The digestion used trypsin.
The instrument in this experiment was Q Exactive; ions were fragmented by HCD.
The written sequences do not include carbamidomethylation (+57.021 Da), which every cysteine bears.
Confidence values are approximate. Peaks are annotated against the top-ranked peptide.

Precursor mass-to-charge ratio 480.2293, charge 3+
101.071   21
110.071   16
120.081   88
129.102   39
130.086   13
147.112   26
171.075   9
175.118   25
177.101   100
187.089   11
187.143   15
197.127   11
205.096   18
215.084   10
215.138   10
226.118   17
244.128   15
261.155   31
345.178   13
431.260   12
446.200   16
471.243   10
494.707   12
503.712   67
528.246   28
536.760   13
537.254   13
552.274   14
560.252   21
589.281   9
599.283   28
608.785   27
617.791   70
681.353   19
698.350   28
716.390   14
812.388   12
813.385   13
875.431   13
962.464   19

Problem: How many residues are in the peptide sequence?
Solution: The peptide is 13 residues long.

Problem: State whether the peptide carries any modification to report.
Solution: Modifications to report: none.

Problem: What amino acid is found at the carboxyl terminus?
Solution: Arginine, R.

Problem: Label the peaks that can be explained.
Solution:
- Q immonium, 101.071
- H immonium, 110.071
- F immonium, 120.081
- y1, 175.118
- a2, 177.101
- b2, 205.096
- b10++, 494.707
- y9-H2O++, 536.760
- y9-NH3++, 537.254
- y10++, 589.281
- y11-H2O++, 608.785
- y11++, 617.791
- y5, 681.353
- y7, 875.431
- y8, 962.464

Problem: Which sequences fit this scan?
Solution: GFGSQSGHTEIYR (prob. 0.99)

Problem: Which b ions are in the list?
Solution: b2 and b10.

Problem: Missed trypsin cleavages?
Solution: Zero.

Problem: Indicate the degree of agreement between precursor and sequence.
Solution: Taking 480.2285 as the calculated m/z, the error equals +1.7 ppm.